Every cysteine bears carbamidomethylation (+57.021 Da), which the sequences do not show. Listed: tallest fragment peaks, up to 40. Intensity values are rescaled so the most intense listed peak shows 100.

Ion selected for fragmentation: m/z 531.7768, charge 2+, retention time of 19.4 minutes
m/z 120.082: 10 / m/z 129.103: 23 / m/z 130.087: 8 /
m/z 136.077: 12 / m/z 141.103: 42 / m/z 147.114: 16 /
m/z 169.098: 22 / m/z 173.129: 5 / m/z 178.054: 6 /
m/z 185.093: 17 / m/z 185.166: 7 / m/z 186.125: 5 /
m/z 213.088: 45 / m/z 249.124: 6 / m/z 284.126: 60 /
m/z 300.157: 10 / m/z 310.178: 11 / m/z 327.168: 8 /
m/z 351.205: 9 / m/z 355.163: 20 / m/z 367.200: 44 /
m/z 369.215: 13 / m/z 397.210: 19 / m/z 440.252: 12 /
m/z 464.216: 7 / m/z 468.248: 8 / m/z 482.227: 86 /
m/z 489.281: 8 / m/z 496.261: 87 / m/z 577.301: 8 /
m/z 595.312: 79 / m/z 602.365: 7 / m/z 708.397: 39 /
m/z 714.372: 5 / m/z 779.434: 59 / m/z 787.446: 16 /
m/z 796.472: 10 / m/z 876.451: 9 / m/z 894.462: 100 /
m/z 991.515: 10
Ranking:
- APDAIIN(+0.98)GYK | confident
PTMs: deamidation on N7; Elemental formula: C48H75N11O16; Precursor error: -0.3 ppm; Bonds covered: 9 of 9; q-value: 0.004; Order not shown by the fragments: none
Ion assignments: y1-H2O+ 129.103, y1-NH3+ 130.087, Imm-Y 136.077, a2+ 141.103, y1+ 147.114, b2+ 169.098, int. PD-CO 185.093, int. PD 213.088, b3+ 284.126, int. DAI 300.157, y2+ 310.178, a4+ 327.168, b4+ 355.163, y3+ 367.200, int. PDAI 397.210, a5+ 440.252, y4-H2O+ 464.216, b5+ 468.248, y4+ 482.227, y9++ 496.261, y5+ 595.312, y6+ 708.397, y7+ 779.434, y8-H2O+ 876.451, y8+ 894.462, y9+ 991.515

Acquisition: Sample origin: Candidatus Kuenenia stuttgartensis. Experimental condition: run type: fraction series; strain: CSTR1; material: cell extract; extract: size exclusion fraction F17 (0.5 mL); fraction: F17. Digestion was done with trypsin. Fragmentation: HCD; instrument: Orbitrap Fusion.